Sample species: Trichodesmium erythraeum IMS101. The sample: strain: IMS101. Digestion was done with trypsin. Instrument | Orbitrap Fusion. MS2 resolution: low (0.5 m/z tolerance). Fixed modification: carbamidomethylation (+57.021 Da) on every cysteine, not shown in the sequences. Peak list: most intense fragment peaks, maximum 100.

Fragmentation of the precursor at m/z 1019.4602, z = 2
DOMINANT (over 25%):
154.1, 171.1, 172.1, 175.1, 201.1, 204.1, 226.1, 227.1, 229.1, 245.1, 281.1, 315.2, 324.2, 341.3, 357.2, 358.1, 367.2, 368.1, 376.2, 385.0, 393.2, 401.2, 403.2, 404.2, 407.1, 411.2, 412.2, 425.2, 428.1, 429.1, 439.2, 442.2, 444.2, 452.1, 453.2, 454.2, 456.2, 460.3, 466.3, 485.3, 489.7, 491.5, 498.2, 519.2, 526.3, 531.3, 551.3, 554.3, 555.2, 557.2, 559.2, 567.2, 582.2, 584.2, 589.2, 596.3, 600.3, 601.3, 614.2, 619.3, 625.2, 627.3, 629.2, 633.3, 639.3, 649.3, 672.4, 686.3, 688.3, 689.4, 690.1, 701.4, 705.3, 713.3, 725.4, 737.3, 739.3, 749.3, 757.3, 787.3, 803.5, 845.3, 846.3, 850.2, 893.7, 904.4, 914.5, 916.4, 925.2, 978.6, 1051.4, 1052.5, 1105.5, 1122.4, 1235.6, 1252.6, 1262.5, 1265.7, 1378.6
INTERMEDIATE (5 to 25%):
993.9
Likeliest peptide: IDEMANELAFFAMGMYGK (prob. 99%)
Monoisotopic mass: 2036.9046 Da
Error: +0.6 ppm
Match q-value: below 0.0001
Protein match: Oxidoreductase, molybdopterin binding (Tery_0060, Q11AA1)
Protein positions: 212-229
Fragment assignments:
mz,ion
201.1,a2
204.1,y2
229.1,b2
358.1,b3
367.2,y3
368.1,y3+i
498.2,y4
526.3,y9^2
555.2,y5
686.3,y6
739.3,y7-18
757.3,y7
803.5,b7
904.4,y8
916.4,b8
1051.4,y9
1052.5,y9+i
1105.5,y10-17
1122.4,y10
1235.6,y11